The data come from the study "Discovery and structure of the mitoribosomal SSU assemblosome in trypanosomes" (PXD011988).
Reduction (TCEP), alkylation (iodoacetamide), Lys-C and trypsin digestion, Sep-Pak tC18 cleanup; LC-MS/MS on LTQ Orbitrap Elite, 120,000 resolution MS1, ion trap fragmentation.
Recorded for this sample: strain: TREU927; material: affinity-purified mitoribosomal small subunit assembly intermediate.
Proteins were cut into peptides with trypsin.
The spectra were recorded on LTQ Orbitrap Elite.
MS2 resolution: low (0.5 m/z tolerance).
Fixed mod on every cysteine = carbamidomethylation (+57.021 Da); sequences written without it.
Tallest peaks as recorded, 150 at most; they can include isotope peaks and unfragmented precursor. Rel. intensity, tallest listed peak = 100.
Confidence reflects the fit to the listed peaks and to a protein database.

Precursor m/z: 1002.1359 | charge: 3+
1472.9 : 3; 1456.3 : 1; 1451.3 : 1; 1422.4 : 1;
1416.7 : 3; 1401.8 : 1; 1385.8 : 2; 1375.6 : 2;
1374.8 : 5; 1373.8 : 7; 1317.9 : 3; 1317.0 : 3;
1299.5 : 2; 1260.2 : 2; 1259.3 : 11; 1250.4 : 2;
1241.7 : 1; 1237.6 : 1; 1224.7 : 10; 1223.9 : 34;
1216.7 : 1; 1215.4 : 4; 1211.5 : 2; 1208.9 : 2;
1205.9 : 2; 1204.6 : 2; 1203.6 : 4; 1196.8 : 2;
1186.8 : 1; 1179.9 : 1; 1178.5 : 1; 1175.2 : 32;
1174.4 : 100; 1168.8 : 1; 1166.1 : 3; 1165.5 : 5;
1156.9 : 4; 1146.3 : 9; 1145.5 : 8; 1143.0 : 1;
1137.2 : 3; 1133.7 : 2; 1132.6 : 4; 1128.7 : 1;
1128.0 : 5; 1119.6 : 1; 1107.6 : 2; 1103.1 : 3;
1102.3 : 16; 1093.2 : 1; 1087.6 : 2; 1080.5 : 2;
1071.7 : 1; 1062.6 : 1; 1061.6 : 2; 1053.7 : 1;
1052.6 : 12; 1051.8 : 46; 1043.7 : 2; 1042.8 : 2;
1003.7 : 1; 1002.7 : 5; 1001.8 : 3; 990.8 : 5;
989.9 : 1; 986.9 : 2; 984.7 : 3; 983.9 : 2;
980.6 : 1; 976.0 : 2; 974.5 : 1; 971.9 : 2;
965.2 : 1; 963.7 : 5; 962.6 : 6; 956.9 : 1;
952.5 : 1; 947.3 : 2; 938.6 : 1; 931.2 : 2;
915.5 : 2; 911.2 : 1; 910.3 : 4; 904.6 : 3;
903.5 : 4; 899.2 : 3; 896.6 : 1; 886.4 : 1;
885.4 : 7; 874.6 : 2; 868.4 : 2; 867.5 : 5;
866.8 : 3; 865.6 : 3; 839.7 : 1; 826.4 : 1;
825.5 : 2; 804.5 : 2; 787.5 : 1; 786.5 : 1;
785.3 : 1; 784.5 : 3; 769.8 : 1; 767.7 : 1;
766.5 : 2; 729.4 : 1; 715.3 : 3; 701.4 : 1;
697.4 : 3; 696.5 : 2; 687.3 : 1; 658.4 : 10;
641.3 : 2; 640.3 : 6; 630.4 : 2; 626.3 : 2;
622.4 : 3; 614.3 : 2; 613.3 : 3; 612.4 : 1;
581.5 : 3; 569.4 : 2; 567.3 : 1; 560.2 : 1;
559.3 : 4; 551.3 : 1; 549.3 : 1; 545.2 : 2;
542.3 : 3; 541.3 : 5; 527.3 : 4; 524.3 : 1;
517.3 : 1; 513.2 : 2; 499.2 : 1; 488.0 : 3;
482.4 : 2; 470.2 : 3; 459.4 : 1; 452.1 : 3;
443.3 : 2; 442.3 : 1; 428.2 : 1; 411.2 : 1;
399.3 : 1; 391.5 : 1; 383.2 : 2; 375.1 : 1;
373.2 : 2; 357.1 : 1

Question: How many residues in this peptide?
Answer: The peptide has 29 residues.

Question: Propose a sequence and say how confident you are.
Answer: LGSDDAVGSTPWSGAMVGLAAVHEFMQDR [99%]

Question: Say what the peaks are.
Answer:
y5	696.5
y6	825.5
y7	962.6
y8	1061.6
y9	1132.6
y10	1203.6
y12	1373.8
y13	1472.9
y19++	1051.8
y20++	1102.3
y21++	1145.5
y22++	1174.4
y23++	1223.9
y24++	1259.3
b7	658.4
b8	715.3
b10	903.5
b6-H2O	541.3
b8-H2O	697.4
b9-H2O	784.5
b9-H2O isotope	785.3
y6 isotope	826.4
b10 isotope	904.6
y8 isotope	1062.6
y9 isotope	1133.7
y10 isotope	1204.6
y12 isotope	1374.8

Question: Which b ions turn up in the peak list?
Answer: b7, b8 and b10.